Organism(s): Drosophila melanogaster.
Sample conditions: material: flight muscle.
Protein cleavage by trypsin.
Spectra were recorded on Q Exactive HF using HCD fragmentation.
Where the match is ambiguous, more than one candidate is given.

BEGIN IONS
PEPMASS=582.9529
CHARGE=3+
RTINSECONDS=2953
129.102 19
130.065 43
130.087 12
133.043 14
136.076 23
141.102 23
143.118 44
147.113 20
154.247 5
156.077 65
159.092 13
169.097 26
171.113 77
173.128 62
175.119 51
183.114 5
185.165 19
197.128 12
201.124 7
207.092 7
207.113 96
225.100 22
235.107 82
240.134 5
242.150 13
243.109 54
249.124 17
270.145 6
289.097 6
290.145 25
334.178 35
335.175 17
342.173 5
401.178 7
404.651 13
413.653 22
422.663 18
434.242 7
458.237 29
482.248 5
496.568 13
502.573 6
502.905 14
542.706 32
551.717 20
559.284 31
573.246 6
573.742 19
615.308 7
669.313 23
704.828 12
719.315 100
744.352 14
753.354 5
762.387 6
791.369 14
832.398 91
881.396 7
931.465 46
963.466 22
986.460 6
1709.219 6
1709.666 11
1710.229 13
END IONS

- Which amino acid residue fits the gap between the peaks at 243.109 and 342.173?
  A residue mass of 99.068, that of valine (V), matches the observed gap of 99.064.

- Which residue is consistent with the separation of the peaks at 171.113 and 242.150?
  Subtraction gives 71.037, which matches the residue mass of alanine (A) (71.037).

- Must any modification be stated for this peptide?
  The answer is no.

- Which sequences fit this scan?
  VAAPATSYSHFSSVVSH
P(correct): 0.99

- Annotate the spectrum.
    171.113 b2
  156.077 y1
  243.109 y2
  143.118 a2
  136.076 imm. Y
  669.313 y12(2+)
  225.100 y2-H2O
  744.352 y14-H2O(2+)
  242.150 b3
  704.828 y13(2+)
  615.308 y6
  270.145 internal PAT
  502.573 y14(3+)
  762.387 y7
  986.460 y9
  753.354 y14(2+)
  240.134 internal AAP
  342.173 y3